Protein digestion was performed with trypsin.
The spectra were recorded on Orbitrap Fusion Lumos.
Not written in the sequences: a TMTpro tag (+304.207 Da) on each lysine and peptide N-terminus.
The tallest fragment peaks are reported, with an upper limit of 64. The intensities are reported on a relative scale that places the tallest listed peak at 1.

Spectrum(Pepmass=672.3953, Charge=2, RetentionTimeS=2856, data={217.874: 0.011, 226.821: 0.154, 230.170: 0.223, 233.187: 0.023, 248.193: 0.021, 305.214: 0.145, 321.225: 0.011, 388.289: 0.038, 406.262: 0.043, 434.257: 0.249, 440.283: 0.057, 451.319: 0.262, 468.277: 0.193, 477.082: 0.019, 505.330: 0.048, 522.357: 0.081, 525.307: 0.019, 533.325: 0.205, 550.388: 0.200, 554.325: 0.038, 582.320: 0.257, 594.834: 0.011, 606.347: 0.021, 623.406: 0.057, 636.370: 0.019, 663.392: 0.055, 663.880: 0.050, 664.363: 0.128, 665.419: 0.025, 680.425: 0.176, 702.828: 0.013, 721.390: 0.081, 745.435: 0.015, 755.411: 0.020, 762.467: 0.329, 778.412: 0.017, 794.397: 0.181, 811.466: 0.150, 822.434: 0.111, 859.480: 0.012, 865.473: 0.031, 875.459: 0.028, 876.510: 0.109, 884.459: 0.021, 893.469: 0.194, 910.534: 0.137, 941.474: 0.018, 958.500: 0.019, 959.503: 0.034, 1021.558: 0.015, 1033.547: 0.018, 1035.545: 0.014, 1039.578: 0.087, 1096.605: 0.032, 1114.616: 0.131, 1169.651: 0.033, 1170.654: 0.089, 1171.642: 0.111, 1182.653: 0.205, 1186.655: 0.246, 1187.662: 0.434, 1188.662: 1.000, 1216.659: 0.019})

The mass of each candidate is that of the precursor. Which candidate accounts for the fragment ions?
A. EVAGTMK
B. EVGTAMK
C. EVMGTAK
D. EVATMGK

C fits best.

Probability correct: 0.99
Fragment assignments: y1 = 451.319, b1 = 434.257, b2 = 533.325, b6 = 893.469, y4 = 680.425, y5 = 811.466, cleaved tag = 305.214, y6 = 910.534, b3 = 664.363, b5 = 822.434, y2 = 522.357, b4 = 721.390, y3 = 623.406, precursor-H2O++ = 663.392, precursor-NH3++ = 663.880, a2 = 505.330, a1 = 406.262, a6 = 865.473, b6-H2O = 875.459, a3 = 636.370